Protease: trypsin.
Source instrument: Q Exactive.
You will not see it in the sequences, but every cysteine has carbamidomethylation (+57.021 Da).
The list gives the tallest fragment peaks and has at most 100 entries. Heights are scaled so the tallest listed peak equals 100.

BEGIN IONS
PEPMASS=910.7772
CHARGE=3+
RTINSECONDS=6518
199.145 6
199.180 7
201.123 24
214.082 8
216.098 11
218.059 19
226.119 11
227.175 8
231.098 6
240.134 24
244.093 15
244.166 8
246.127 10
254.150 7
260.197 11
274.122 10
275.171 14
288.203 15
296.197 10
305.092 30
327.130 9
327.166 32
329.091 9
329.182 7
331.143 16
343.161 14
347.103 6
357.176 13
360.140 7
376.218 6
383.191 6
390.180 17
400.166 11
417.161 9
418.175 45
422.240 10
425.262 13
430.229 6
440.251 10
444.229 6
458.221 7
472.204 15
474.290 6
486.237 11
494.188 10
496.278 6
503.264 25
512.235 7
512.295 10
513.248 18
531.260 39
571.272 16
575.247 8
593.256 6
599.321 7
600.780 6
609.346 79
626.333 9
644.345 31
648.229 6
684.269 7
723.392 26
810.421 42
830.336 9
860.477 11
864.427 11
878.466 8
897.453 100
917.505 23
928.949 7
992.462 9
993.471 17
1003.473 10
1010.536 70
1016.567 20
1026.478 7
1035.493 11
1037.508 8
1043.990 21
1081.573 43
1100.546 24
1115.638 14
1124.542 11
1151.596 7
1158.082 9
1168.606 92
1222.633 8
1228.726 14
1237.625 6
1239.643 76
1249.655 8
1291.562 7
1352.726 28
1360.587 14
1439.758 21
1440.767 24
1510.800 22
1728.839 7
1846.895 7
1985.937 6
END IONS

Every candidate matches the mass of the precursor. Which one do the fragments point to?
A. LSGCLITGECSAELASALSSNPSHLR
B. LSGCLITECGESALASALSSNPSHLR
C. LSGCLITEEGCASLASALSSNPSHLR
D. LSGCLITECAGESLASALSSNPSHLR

C, i.e. LSGCLITEEGCASLASALSSNPSHLR. Count of matched b and y ions: 20 for A, 22 for B, 26 for C and 23 for D.

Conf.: confident
Peak identities:
897.453: y8
1168.606: y11
609.346: y5
1239.643: y12
1010.536: y9
418.175: b4
1081.573: y10
810.421: y7
531.260: b5
644.345: b6
305.092: internal SGC
1352.726: y13
723.392: y6
503.264: a5
1440.767: y14 M+1
240.134: b3-H2O
1100.546: y21^2
201.123: b2
1510.800: y15
1439.758: y14
1043.990: y20^2
218.059: internal GC
513.248: b5-H2O
390.180: a4
993.471: y19^2
331.143: internal GCL
288.203: y2
1360.587: b13-H2O
425.262: y3
400.166: b4-H2O
864.427: y17^2
246.127: internal CL-CO
274.122: internal CL
512.295: y4
1003.473: b9
329.091: internal EGC-H2O
626.333: b6-H2O
417.161: internal TEEG
227.175: internal LI
199.180: internal LI-CO
928.949: y18^2
1291.562: b12
360.140: internal TEE
347.103: internal EGC
444.229: internal GCLI
231.098: internal TE
1985.937: y19